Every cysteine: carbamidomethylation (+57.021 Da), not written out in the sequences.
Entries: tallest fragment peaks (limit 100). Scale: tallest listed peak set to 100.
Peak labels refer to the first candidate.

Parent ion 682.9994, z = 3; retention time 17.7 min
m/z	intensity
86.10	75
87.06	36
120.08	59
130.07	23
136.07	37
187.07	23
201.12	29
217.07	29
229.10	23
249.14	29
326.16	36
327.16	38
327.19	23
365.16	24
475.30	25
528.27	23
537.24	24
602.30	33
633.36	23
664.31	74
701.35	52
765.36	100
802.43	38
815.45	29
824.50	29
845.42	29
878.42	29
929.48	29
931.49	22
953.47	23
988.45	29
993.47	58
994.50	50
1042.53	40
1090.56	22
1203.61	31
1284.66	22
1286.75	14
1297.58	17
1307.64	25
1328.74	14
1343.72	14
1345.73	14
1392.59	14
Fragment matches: 765.36 is y6, 86.10 is L/I immonium, 664.31 is y5, 120.08 is F immonium, 993.47 is y8, 602.30 is y10^2, 1203.61 is y10
Match: LYDTFGFPLDLTNDM(+15.99)LR, probability 0.90
Mods: oxidation on M15 | Molecular formula: C93H139N21O29S | Mass error: -0.2 ppm | Matched intensity: 30% | Cleavages seen: 4 of 16 | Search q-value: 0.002 | Protein's organism: Helicobacter pylori | Neutral mass: 2045.976 Da

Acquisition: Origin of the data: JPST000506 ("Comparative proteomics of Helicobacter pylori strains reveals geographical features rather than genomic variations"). Sample details: organism: Helicobacter pylori. Proteins were cut into peptides with trypsin.